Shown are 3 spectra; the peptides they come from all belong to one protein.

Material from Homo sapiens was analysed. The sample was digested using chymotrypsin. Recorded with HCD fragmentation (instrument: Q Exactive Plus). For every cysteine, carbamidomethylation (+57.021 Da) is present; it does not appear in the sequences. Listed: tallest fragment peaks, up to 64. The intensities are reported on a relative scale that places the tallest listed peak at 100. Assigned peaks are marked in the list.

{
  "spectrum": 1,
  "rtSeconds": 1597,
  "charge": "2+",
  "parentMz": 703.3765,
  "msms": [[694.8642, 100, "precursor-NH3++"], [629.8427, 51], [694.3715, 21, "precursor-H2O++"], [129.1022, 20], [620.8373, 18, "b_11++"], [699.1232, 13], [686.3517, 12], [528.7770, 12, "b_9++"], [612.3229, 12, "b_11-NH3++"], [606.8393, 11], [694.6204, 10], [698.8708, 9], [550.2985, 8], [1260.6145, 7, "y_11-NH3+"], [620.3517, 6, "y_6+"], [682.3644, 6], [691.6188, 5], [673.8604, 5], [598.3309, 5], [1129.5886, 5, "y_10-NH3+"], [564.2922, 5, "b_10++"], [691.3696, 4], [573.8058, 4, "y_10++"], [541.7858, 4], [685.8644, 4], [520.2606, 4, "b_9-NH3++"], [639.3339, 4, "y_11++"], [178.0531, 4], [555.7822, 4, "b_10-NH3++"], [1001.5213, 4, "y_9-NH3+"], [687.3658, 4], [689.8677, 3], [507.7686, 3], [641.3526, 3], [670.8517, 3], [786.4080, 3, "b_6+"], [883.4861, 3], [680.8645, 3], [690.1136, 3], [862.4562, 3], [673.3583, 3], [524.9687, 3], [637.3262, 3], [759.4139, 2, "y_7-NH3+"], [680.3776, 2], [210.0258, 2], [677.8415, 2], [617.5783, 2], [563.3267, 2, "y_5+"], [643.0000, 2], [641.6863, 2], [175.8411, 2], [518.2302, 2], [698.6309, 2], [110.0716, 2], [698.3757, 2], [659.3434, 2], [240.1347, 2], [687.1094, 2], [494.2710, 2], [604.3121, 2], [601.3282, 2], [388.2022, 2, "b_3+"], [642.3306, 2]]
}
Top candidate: KMQNQRGGRALF (99%)

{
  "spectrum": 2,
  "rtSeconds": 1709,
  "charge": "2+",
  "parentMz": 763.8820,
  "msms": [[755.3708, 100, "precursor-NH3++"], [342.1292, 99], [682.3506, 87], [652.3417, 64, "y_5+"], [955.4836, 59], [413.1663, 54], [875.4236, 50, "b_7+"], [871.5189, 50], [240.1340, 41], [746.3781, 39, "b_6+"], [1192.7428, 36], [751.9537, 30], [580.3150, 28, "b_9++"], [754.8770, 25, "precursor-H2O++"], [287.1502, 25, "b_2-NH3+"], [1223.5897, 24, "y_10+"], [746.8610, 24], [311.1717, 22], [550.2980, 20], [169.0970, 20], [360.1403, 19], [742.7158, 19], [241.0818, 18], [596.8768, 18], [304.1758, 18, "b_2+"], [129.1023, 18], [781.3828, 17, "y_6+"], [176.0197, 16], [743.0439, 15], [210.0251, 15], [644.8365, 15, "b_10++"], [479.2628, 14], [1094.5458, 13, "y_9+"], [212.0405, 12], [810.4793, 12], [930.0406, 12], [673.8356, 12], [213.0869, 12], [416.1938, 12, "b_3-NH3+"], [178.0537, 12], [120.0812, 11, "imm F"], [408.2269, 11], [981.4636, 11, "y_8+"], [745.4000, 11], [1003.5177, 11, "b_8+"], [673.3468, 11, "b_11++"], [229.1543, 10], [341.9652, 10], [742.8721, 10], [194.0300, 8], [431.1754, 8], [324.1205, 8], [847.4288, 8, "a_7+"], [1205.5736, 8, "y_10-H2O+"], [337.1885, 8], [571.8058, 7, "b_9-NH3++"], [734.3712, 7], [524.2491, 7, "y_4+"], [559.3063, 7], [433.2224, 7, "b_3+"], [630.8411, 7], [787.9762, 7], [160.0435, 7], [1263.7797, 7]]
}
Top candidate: FRELAEEKREGY (99%)

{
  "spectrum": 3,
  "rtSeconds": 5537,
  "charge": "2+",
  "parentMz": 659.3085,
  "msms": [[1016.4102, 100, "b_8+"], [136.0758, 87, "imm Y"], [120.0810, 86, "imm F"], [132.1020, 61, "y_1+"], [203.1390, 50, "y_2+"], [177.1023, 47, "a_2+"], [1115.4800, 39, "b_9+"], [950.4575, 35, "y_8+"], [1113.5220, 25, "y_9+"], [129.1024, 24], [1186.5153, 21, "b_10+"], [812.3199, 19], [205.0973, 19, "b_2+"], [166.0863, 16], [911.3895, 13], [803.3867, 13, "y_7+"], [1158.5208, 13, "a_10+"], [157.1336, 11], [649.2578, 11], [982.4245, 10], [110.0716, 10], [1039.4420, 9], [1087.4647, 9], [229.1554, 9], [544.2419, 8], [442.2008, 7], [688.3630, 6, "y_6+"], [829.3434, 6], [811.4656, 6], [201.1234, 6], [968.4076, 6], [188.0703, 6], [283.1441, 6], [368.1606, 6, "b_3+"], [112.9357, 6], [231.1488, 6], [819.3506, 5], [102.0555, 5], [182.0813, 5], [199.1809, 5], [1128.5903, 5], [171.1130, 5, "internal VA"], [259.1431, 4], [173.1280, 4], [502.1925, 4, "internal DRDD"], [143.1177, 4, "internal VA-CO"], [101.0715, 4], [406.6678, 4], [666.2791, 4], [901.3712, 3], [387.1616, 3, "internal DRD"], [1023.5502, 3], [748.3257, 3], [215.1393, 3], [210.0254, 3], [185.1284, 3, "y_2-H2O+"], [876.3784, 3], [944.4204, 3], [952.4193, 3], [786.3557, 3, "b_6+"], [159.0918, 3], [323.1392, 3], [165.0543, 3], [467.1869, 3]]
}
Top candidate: GFYFDRDDVAL (99%)

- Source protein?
  Ferritin light chain (FTL, P02792).

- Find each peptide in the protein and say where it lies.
  GFYFDRDDVAL (35-45), FRELAEEKREGY (52-63), KMQNQRGGRALF (68-79).

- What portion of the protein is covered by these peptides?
  Sequence coverage is 20% (35 of 175 residues).